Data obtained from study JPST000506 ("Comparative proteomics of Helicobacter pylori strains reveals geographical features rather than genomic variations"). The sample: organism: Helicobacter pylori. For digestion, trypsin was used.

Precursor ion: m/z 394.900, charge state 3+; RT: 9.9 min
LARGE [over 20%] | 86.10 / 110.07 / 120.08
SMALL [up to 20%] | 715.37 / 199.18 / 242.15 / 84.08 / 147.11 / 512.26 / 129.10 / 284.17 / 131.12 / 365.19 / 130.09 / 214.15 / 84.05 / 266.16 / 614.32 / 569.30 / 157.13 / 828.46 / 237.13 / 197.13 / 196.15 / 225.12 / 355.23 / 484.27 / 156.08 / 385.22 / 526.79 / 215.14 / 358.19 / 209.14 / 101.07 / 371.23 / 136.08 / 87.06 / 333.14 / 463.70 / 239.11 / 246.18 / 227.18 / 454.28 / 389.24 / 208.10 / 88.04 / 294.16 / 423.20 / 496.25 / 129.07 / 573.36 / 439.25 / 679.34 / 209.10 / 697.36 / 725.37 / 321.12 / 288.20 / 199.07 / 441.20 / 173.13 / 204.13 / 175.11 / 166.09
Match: IQIITTQTHK, 99%
PTMs: none
Molecular formula: C52H91N15O16
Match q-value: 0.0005
Source protein: Bifunctional protein FolD (folD, A0A7K1P0P8)
Residues: 28-37
Neutral mass: 1181.678 Da
Annotation:
| m/z | ion |
|---|---|
| 147.11 | y1+ |
| 284.17 | y2+ |
| 385.22 | y3+ |
| 614.32 | y5+ |
| 715.37 | y6+ |
| 358.19 | y6++ |
| 828.46 | y7+ |
| 242.15 | b2+ |
| 355.23 | b3+ |
| 129.10 | y1-H2O+ |
| 130.09 | y1-NH3+ |
| 266.16 | y2-H2O+ |
| 496.25 | y4-NH3+ |
| 697.36 | y6-H2O+ |
| 526.79 | y9-NH3++ |
| 225.12 | b2-NH3+ |
| 214.15 | a2+ |
| 197.13 | int. IT-H2O |
| 199.18 | int. II-CO |
| 215.14 | int. IT |
| 227.18 | int. II |
| 239.11 | int. TH |
| 84.05 | imm(Q-NH3) |
| 84.08 | imm(K-NH3) |
| 86.10 | imm(L/I) |
| 101.07 | imm(Q) |
| 110.07 | imm(H) |